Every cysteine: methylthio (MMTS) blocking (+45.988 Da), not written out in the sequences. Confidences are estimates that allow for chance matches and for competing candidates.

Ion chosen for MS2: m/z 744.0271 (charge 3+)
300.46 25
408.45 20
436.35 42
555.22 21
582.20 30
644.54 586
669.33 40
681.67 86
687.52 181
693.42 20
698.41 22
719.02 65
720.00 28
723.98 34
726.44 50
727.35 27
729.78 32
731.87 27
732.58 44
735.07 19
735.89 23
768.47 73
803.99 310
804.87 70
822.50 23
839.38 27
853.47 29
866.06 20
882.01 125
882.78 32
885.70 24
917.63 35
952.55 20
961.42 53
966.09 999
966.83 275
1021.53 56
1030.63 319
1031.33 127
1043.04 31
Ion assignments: y9^2 at 555.22; y11^2 at 669.33; y12^2 at 719.02; y13^2 at 768.47; y14^2 at 803.99; y15^2 at 853.47; y16^2 at 882.01; y17^2 at 917.63; y18^2 at 966.09; y18^3 at 644.54; y19^2 at 1030.63; y19^3 at 687.52; y19-18^3 or y19-17^3 at 681.67
Proposed peptides:
- AVEPAGVAVVVEGVHMCMVMR [firm]
Modified residues: only the fixed ones; Share of listed intensity explained: 70%

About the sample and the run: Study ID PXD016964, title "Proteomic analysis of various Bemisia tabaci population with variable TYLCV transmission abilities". This one is from Bemisia tabaci. The sample: material: whole adult insects; medium: cotton seedlings. The proteins had been digested by trypsin. Data acquired on LTQ Orbitrap Velos. Expect fragment mass errors of up to 0.5 m/z.